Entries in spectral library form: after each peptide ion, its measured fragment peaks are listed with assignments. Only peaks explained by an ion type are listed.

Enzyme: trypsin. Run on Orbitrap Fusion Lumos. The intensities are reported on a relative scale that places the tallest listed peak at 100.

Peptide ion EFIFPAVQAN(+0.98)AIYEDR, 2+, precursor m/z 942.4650
* 158.0921 1 y1-NH3
* 169.0969 11 internal PA
* 171.1129 1 internal AV
* 175.1187 14 y1
* 217.1338 2 internal FP-CO
* 228.1340 2 internal VQ
* 233.1646 4 internal FI-CO
* 245.1286 3 internal FP
* 249.1233 26 a2
* 259.1078 9 b2-H2O
* 261.1599 3 internal FI
* 268.1660 7 internal PAV
* 273.1182 1 y2-NH3
* 277.1185 49 b2
* 290.1465 7 y2
* 299.1721 1 internal AVQ
* 316.1657 4 internal FPA
* 372.1925 5 b3-H2O
* 390.2027 12 b3
* 396.2243 4 internal PAVQ
* 419.1917 3 y3
* 467.2640 2 internal PAVQA
* 531.7470 2 y9-H2O(2+)
* 565.2291 1 y4-NH3
* 674.3309 6 y12(2+)
* 695.3353 3 y5
* 747.8628 3 y13(2+)
* 766.3750 26 y6
* 881.3984 10 y7
* 952.4366 18 y8
* 1062.4885 4 y9-H2O
* 1063.4708 7 y9-NH3
* 1080.4950 25 y9
* 1179.5638 17 y10
* 1250.5997 15 y11
* 1329.6460 2 y12-H2O
* 1330.6249 3 y12-NH3
* 1347.6526 100 y12
* 1476.7015 1 y13-H2O
* 1494.7194 20 y13
* 1607.8127 3 y14
Estimated confidence: 0.99